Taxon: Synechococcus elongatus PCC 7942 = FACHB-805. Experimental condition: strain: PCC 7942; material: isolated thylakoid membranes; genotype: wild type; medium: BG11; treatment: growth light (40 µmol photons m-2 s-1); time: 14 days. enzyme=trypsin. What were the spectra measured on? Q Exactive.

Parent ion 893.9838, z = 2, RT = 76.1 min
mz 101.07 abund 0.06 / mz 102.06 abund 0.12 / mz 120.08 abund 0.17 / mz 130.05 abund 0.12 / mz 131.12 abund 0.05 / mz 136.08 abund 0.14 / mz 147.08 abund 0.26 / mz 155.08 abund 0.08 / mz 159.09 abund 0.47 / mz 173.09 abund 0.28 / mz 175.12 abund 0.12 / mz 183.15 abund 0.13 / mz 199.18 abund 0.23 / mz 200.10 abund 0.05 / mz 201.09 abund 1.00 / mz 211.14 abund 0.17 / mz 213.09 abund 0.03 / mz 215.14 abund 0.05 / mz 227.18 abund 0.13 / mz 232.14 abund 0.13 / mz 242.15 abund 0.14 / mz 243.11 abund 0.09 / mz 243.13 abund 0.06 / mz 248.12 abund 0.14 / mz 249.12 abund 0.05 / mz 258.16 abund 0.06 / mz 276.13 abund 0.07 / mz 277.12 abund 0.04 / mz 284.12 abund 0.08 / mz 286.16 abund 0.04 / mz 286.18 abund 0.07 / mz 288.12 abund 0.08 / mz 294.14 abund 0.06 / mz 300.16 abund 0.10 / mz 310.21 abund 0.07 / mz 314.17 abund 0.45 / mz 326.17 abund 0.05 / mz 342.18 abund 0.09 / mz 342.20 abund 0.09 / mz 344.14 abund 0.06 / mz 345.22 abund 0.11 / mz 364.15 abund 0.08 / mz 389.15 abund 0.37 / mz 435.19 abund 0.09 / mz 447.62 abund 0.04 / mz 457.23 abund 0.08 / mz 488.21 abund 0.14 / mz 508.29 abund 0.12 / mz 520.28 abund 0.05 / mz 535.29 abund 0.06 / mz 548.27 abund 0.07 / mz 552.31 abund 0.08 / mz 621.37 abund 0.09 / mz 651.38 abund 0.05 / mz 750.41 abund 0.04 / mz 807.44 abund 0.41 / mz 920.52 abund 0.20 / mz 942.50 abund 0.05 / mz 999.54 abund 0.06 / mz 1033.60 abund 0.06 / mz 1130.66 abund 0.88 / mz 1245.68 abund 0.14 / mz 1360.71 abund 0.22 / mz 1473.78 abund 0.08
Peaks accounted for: 175.12 = y1 +R | 232.14 = y2 +G | 345.22 = y3 +L | 508.29 = y4 +Y | 621.37 = y5 +L | 750.41 = y6 +E | 807.44 = y7 +G | 920.52 = y8 +L | 1033.60 = y9 +L | 1130.66 = y10 +P | 1245.68 = y11 +D | 1360.71 = y12 +D | 1473.78 = y13 +L | 201.09 = b2 +AE | 314.17 = b3 +L | 173.09 = a2 | 286.18 = a3 | 183.15 = PL-28 internal | 199.18 = LL-28 internal | 211.14 = PL internal | 213.09 = DP internal | 215.14 = EL-28 internal | 227.18 = LL internal | 243.13 = EL internal | 300.16 = LGE internal | 326.17 = DPL internal | 342.20 = LLD internal | 344.14 = LDD internal | 457.23 = LLDD internal | 102.06 = imm E | 136.08 = imm Y
Interpretation: AELLDDPLLGELYLGR
Assignment confidence: 99%
Modifications: none | Chemical formula: C81H131N19O26 | Monoisotopic mass: 1785.9513 Da | Matched intensity: 63% | Bond coverage: 14 of 15 | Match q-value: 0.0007 | From protein: ATPase (Synpcc7942_0815, Q31Q22) | Location: 224-239 | Species: Synechococcus elongatus | Order taken from the database: A1-E2